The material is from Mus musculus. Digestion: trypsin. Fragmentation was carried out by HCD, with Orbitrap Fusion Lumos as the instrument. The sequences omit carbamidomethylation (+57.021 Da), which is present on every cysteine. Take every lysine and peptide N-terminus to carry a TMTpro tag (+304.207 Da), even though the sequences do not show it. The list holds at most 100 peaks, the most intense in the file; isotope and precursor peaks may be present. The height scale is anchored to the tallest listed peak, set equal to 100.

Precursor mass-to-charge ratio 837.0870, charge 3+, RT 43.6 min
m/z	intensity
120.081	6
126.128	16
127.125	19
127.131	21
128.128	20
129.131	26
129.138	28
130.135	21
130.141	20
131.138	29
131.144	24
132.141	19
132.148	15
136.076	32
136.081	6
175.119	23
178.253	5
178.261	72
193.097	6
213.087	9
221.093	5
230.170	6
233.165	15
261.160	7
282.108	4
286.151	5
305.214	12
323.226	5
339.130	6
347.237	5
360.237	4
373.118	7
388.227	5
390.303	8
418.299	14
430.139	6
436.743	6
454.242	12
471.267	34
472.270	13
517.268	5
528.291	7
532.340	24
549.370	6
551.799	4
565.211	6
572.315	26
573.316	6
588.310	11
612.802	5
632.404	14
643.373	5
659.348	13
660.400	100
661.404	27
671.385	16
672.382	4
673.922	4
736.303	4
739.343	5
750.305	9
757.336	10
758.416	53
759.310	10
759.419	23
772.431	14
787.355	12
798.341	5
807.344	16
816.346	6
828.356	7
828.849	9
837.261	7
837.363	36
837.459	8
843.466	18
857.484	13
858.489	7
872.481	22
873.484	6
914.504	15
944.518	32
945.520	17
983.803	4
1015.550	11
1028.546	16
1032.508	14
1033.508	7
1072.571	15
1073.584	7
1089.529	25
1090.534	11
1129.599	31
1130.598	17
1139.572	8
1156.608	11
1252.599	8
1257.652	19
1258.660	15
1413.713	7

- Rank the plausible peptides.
  LNQPDCGYGAGGASVSVTPAQR, probability 99%

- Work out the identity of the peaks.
  126.128 [tag reporter], 127.125 [tag reporter], 127.131 [tag reporter], 128.128 [tag reporter], 129.131 [tag reporter], 129.138 [tag reporter], 130.135 [tag reporter], 130.141 [tag reporter], 131.138 [tag reporter], 131.144 [tag reporter], 132.141 [tag reporter], 132.148 [tag reporter], 136.076 [Imm-Y], 175.119 [y1+], 193.097 [int. GY-CO], 213.087 [int. PD], 221.093 [int. GY], 286.151 [y2-NH3+], 305.214 [intact tag], 373.118 [int. PDC], 390.303 [a1+], 418.299 [b1+], 430.139 [int. PDCG], 454.242 [y4-NH3+], 471.267 [y4+], 472.270 [y4+ isotope], 532.340 [b2+], 572.315 [y5+], 573.316 [y5+ isotope], 632.404 [a3+], 643.373 [b3-NH3+], 660.400 [b3+], 661.404 [b3+ isotope], 671.385 [y6+], 672.382 [y6+ isotope], 758.416 [y7+], 759.419 [y7+ isotope], 857.484 [y8+], 858.489 [y8+ isotope], 872.481 [b5+], 873.484 [b5+ isotope], 944.518 [y9+], 945.520 [y9+ isotope], 1015.550 [y10+], 1032.508 [b6+], 1033.508 [b6+ isotope], 1072.571 [y11+], 1089.529 [b7+], 1090.534 [b7+ isotope], 1129.599 [y12+], 1130.598 [y12+ isotope], 1252.599 [b8+], 1257.652 [y14+], 1258.660 [y14+ isotope]

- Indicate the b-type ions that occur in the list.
  b1, b2, b3, b5, b6, b7 and b8.

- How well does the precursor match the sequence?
  A theoretical m/z of 837.0857 puts the error at +1.6 ppm.

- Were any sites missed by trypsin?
  No site was missed.